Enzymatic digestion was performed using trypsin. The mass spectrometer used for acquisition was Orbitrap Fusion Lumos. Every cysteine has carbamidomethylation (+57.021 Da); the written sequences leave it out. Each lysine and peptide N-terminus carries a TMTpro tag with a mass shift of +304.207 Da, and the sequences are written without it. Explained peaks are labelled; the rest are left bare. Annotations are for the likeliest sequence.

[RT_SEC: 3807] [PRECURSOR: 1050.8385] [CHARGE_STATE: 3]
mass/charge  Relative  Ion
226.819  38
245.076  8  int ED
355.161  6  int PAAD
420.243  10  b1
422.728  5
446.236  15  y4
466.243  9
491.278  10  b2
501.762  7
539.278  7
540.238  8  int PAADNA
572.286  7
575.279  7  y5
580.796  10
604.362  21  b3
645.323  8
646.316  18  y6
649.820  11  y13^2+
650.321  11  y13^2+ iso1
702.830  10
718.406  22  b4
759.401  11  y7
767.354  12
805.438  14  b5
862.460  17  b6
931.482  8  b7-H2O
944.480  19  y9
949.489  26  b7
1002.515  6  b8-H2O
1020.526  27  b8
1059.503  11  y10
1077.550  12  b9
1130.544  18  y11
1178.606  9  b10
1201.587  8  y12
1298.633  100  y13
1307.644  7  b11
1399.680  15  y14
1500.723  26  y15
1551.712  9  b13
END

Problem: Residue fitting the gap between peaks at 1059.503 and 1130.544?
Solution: The residue mass of alanine (A) is 71.037, which matches the gap of 71.041.

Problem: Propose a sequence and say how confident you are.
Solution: DALNSGSAGTEDEVTTPAADNAIAEAAER - 0.99

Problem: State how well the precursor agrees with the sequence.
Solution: The m/z calculates to 1050.8380, so the error is +0.5 ppm.

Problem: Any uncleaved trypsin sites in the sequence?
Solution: The peptide contains none.

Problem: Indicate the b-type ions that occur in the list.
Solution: b1, b2, b3, b4, b5, b6, b7, b8, b9, b10, b11 and b13.

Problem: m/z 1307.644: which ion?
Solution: m/z 1307.644 corresponds to b11, i.e. the first 11 residues (DALNSGSAGTE), charge 1+.